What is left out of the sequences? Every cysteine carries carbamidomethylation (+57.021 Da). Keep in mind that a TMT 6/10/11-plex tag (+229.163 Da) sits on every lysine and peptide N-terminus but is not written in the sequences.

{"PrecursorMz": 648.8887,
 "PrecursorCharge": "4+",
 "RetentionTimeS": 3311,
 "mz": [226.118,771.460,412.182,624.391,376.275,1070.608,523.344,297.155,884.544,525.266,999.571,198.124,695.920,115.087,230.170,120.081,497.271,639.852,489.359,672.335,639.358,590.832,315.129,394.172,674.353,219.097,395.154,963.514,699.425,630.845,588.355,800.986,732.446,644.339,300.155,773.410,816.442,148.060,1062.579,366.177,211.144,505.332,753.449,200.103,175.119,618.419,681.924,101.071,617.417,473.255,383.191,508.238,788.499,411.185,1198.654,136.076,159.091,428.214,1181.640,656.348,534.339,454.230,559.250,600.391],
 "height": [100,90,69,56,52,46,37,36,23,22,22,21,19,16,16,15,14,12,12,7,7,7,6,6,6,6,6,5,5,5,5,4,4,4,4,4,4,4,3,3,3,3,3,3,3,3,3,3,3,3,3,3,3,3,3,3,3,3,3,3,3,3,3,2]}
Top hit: VDETVLFKPLLM[Oxidation]DQLK
Confidence in the match: 90%
Modifications: oxidation on M12 | Elemental formula: C111[13C]12H205N22[15N]3O32S | Monoisotopic mass: 2591.5217 Da | Explained intensity: 16% | Bonds covered: 7 of 15 | Protein: Chaperone protein ClpB (clpB, A0ABX6NDD3) | Residues: 771-786 | Protein's organism: Oceanidesulfovibrio marinus | Observed mass: 2591.526 Da
What each peak is:
y1 +K	376.28
y2 +L	489.36
y3 +Q	617.42
y4 +D	732.45
b4	674.35
b8++	695.92
b10++ +PL	800.99
y3-NH3	600.39
b4-H2O	656.35
Q immonium	101.07
F immonium	120.08
intact tag	230.17

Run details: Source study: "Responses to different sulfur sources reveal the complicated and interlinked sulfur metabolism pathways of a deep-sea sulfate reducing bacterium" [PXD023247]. Material from Oceanidesulfovibrio marinus was analysed. Sample conditions: run type: fraction series; strain: CS1; material: cells. Digestion: trypsin. How were the spectra acquired? On Q Exactive Plus, using HCD.